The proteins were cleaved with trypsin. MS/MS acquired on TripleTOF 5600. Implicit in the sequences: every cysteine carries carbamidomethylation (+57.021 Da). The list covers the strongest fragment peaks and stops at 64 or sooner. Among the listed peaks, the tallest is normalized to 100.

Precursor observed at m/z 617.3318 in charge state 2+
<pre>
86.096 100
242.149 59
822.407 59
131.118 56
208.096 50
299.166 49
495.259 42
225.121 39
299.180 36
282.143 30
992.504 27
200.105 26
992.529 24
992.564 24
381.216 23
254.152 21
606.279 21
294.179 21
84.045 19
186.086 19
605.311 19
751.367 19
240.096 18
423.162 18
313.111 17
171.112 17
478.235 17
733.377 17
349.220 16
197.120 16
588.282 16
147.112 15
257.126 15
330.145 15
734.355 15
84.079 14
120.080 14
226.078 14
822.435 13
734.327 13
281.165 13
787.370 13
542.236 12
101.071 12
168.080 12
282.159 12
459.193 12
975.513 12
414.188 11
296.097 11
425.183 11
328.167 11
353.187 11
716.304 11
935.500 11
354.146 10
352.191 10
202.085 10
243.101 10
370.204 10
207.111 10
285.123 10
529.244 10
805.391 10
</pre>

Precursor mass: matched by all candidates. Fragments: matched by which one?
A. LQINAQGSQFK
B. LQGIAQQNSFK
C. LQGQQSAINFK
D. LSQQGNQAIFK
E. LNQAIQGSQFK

B - LQGIAQQNSFK.

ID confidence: high, 99%
Peak assignments: imm Q-NH3 84.045 | imm K-NH3 84.079 | imm L/I 86.096 | imm Q 101.071 | imm F 120.080 | y1 147.112 | internal GI 171.112 | internal QG 186.086 | b2-NH3 225.121 | b2 242.149 | b3-H2O 281.165 | b3-NH3 282.143 | y2 294.179 | b3 299.166 | internal QGIA 370.204 | y3 381.216 | y4-NH3 478.235 | y4 495.259 | y5-H2O 605.311 | y5-NH3 606.279 | y6-NH3 734.355 | y6 751.367 | y7-NH3 805.391 | y7 822.407 | y8 935.500 | y9 992.504